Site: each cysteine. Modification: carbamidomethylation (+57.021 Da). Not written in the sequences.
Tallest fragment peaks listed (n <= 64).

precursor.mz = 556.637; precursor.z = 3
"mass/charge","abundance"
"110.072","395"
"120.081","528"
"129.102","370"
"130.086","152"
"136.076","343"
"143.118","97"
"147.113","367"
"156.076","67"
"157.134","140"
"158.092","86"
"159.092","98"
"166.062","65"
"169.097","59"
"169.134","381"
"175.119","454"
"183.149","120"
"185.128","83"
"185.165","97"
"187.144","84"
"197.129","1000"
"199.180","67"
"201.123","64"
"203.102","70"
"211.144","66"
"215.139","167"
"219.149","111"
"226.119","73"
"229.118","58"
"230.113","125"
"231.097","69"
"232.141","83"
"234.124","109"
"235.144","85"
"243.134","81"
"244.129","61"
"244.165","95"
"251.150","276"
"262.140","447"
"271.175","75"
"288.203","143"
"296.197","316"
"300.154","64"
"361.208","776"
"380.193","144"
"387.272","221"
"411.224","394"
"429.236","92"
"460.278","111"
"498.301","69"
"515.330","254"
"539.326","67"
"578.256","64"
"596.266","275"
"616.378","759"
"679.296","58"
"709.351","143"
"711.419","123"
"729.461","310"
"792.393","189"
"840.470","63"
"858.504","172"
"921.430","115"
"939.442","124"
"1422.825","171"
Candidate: LHESELTEITQVLR
Chance of being right: 99%
Formula: C72H122N20O25; Calculated monoisotopic mass: 1666.8890 Da; Backbone bonds with an ion: 11 of 13; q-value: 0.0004; Observed mass: 1666.889 Da
Labelled peaks: 110.07 (H immonium) | 158.09 (y1-NH3) | 175.12 (y1) | 251.15 (b2) | 271.18 (y2-NH3) | 288.20 (y2) | 380.19 (b3) | 387.27 (y3) | 498.30 (y4-NH3) | 515.33 (y4) | 578.26 (b5-H2O) | 596.27 (b5) | 616.38 (y5) | 709.35 (b6) | 729.46 (y6) | 792.39 (b7-H2O) | 858.50 (y7) | 921.43 (b8-H2O) | 939.44 (b8)

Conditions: Organisms in this study: Spodoptera frugiperda and Trichoplusia ni. Experimental condition: strain: Sf21; material: cells; extract: tryptic peptides, high pH reversed-phase prefractionated; method: MaxQuant Andromeda peak list, HCD FTMS. For digestion, trypsin was used. The software merged each recognised isotope cluster into one peak at charge 1.